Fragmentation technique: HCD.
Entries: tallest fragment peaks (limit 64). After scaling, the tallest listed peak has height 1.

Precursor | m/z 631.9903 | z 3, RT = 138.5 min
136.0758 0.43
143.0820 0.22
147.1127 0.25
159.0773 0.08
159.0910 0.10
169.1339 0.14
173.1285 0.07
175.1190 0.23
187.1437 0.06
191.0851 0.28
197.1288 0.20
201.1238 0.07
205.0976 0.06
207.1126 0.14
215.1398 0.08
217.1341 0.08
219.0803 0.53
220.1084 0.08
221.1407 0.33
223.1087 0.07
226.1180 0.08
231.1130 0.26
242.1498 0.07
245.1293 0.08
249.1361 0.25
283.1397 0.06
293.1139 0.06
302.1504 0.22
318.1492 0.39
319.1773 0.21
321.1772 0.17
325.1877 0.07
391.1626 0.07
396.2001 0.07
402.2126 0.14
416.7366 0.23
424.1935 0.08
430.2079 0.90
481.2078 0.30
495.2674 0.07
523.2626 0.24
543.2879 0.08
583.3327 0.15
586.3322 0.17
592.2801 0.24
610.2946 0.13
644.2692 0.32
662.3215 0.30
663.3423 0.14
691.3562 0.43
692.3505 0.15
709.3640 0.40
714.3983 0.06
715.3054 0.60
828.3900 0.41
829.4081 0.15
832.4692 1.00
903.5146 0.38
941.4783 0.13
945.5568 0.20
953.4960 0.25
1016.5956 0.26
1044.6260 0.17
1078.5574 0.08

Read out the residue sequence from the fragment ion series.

The precursor appears at m/z 631.9903 with charge 3+; its neutral mass is 1892.949 Da.

From the C-terminus, the y series, with water plus one proton (19.018) as its origin:
y1 147.1127: +128.0949 = K
y3 321.1772: +174.0645 = tentatively S + S
y4 481.2078: +160.0306 = C(+57.02)
y5 644.2692: +163.0614 = Y
y6 715.3054: +71.0362 = A
y7 828.3900: +113.0846 = L/I
y8 941.4783: +113.0883 = L/I
Between the last y ion and the whole peptide (MH+): 952.48 = a gap of unknown composition

For the b series, read from the N-terminus and start from a proton (1.007):
b2 159.0773: +158.0700 = a gap (could be A + S, or G + T, in either order)
b ion 424.1935: +265.1162 = a gap (could be H + Q, in either order)
b ion 523.2626: +99.0691 = V
b ion 610.2946: +87.0320 = S
b ion 709.3640: +99.0694 = V

Joining the ladders at b 709.3640 and y 941.4783: 244.12 = a gap (could be F + P, or L/I + M, in either order)

From these steps alone: <158.0700><265.1162>VSV<244.12>LLAYC(cam)<174.0645>K. Any L could be I.

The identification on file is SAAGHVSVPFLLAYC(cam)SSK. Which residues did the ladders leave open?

158.0700: SA, 158.069 by calculation
265.1162: AGH, 265.117 by calculation
244.12: PF, 244.121 by calculation
174.0645: SS, 174.064 by calculation
The peptide's calculated mass is 1892.945 Da.

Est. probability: 0.99
Fragment assignments: 715.3054 (y6); 691.3562 (b8-H2O); 136.0758 (Y immonium); 828.3900 (y7); 709.3640 (b8); 644.2692 (y5); 481.2078 (y4); 147.1127 (y1); 523.2626 (b6); 592.2801 (b7-H2O); 321.1772 (y3); 610.2946 (b7); 941.4783 (y8); 424.1935 (b5); 159.0773 (b2); 396.2001 (a5); 495.2674 (a6)